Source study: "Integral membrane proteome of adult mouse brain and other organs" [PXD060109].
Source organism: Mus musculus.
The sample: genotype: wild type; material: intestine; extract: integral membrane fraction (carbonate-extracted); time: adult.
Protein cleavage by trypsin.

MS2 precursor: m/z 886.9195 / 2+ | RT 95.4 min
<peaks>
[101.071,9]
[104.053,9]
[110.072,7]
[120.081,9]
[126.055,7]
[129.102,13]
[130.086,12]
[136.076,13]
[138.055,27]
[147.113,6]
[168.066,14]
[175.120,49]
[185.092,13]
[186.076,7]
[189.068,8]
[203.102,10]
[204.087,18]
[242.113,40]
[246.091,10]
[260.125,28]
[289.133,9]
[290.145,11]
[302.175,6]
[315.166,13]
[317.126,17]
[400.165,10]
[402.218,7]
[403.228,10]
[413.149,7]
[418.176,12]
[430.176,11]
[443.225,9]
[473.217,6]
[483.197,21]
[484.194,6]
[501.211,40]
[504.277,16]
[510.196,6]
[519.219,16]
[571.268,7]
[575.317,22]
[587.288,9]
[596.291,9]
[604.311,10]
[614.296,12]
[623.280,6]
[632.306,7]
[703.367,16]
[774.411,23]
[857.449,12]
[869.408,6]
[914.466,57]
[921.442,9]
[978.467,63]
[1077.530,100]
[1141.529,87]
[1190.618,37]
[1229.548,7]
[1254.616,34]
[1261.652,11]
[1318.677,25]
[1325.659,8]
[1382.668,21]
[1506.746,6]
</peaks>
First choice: TTGMGAIYGM[+15.9949]AQATIDR (firm)
Elemental formula: C73H121N21O26S2
Share of listed intensity explained: 77%
Source protein: Sphingosine-1-phosphate lyase 1 (Sgpl1, Q8R0X7)
Taxon: Mus musculus
Peaks accounted for:
175.120,y1+
290.145,y2+
403.228,y3+
504.277,y4+
575.317,y5+
703.367,y6+
774.411,y7+
921.442,y8+
978.467,y9+
1141.529,y10+
571.268,y10++
1254.616,y11+
1325.659,y12+
1382.668,y13+
203.102,b2+
260.125,b3+
519.219,b6+
632.306,b7+
857.449,y8-CH4SO+
914.466,y9-CH4SO+
1077.530,y10-CH4SO+
1190.618,y11-CH4SO+
1261.652,y12-CH4SO+
1318.677,y13-CH4SO+
185.092,b2-H2O+
242.113,b3-H2O+
430.176,b5-H2O+
501.211,b6-H2O+
614.296,b7-H2O+
604.311,a7+
189.068,internal GM
246.091,internal GMG
317.126,internal GMGA
418.176,internal M[+15.9949]AQA
101.071,imm Q
104.053,imm M
136.076,imm Y